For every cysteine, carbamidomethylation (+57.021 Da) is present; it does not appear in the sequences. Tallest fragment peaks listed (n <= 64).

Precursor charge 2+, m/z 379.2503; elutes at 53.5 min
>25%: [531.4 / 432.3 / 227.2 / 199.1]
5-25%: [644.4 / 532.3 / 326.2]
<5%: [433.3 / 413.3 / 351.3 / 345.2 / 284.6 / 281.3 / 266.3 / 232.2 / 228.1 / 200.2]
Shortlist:
  ILVSIGR, probability 0.99
Modified residues: none
Molecular formula: C34H64N10O9
Theoretical neutral mass: 756.4858 Da
Precursor error: +0.4 ppm
Intensity explained: 96%
Bonds covered: 5 of 6
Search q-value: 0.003
Fragment matches: 199.1 -> a2, 227.2 -> b2, 232.2 -> y2, 326.2 -> b3, 345.2 -> y3, 413.3 -> b4, 432.3 -> y4, 433.3 -> y4 M+1, 531.4 -> y5, 532.3 -> y5 M+1, 644.4 -> y6

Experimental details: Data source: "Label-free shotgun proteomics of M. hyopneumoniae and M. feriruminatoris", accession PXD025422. Species in the dataset: Mesomycoplasma hyopneumoniae 232 and Mycoplasma feriruminatoris. Experimental condition: strain: 232; material: cells; medium: Hayflick medium without glucose with 0.5% sodium pyruvate; time: 48 h growth. Digest: trypsin. Acquisition details: instrument LTQ Orbitrap Velos, fragmentation CID. MS2 resolution: low (0.5 m/z tolerance).